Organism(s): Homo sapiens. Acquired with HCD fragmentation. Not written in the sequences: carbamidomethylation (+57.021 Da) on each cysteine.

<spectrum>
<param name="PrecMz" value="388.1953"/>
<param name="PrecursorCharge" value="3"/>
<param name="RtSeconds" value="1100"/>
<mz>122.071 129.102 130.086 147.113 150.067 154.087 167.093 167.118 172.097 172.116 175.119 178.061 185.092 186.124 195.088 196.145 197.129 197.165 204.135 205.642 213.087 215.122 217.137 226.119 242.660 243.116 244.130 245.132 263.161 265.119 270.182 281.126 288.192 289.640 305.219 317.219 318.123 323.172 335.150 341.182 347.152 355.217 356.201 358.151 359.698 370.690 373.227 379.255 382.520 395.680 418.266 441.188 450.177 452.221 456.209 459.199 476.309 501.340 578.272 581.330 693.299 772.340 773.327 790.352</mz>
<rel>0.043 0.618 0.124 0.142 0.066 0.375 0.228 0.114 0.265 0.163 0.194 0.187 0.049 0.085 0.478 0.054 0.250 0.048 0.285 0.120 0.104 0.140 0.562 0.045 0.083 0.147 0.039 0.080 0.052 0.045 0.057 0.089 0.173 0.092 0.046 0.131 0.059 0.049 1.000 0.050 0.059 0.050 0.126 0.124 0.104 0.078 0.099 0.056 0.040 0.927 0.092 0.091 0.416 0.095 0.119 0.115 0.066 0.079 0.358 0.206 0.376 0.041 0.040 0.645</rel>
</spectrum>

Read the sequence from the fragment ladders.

Neutral mass 1161.564 Da (precursor m/z 388.1953, 3+).

The y series is read from the C-terminus and starts from water plus a proton (19.018):
y1 175.119: +156.101 = R
y2 335.150: +160.031 = C(+57.02)
y3 450.177: +115.027 = D
y4 578.272: +128.095 = K
y5 693.299: +115.027 = D
y6 790.352: +97.053 = P
The last y ion falls 372.22 short of MH+, which corresponds to an unassigned stretch

Sequence with mass gaps: <gap 372.22>PDKDCR.

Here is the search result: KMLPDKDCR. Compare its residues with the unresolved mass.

372.22 = KML (calculated 372.220)
Whole peptide: calculated 1161.563 Da, measured 1161.564.

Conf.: 0.99
Peak labels: y1 = 175.119; int(PD-CO) = 185.092; int(PD) = 213.087; int(ML-CO) = 217.137; b2-NH3 = 243.116; int(DK) = 244.130; int(ML) = 245.132; y4-NH3^2+ = 281.126; y4^2+ = 289.640; y2-NH3 = 318.123; y2 = 335.150; int(PDK) = 341.182; y5^2+ = 347.152; b3-H2O = 355.217; b3-NH3 = 356.201; b3 = 373.227; parent-NH3^3+ = 382.520; y6^2+ = 395.680; y3 = 450.177; y7^2+ = 452.221; int(PDKD) = 456.209; y4 = 578.272; y5 = 693.299; y6-H2O = 772.340; y6-NH3 = 773.327; y6 = 790.352